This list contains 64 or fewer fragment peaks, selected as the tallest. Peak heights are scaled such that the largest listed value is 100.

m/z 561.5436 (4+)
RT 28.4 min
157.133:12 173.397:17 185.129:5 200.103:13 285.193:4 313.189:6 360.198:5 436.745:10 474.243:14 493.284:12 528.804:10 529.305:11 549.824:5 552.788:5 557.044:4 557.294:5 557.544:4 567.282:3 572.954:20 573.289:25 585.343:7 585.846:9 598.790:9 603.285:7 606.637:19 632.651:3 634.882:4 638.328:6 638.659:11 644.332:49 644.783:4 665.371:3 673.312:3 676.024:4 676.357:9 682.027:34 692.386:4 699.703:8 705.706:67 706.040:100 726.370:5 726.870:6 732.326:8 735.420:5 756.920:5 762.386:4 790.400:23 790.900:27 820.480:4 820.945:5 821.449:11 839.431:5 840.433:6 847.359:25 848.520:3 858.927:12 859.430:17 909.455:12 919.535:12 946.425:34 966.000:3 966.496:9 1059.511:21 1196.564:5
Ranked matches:
* GAAILTHGAGVVHLVDEENGQR [99%]
Calculated monoisotopic mass: 2242.1454 Da; Mass error: -0.1 ppm; Backbone bonds with an ion: 15 of 21; Protein match: DNA-directed RNA polymerase subunit beta' (rpoC, A0A0D8FX28); Position in protein: 1036-1057; Order taken from the database: G1-A2, G8-A9, G10-V12, G20-R22
Annotation: y20^3+ isotope 706.040, y20^3+ 705.706, y18^3+ 644.332, y19^3+ 682.027, y8 946.425, y15^2+ isotope 790.900, y7 847.359, y16^3+ isotope 573.289, y15^2+ 790.400, y9 1059.511, y16^3+ 572.954, y17^3+ 606.637, y16^2+ isotope 859.430, y4 474.243, b3 200.103, int(AI-CO) 157.133, y16^2+ 858.927, y17^2+ 909.455, y10^2+ 598.790, y6 732.326, y5 603.285, b4 313.189, y13^2+ isotope 726.870, y10 1196.564, prec-NH3^4+ 557.294, int(AI) 185.129, b17^2+ 820.945, y3 360.198, y13^2+ 726.370, a4 285.193, prec-NH3^4+ isotope 557.544, prec-H2O^4+ 557.044, y18^2+ 966.000

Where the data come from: Species sampled: Ferrimicrobium acidiphilum DSM 19497. Recorded for this sample: run type: fraction series; strain: DSM 19497; material: cells; fraction: basic reverse phase fraction 09. Proteolysis: trypsin. Setup: Orbitrap Fusion, HCD.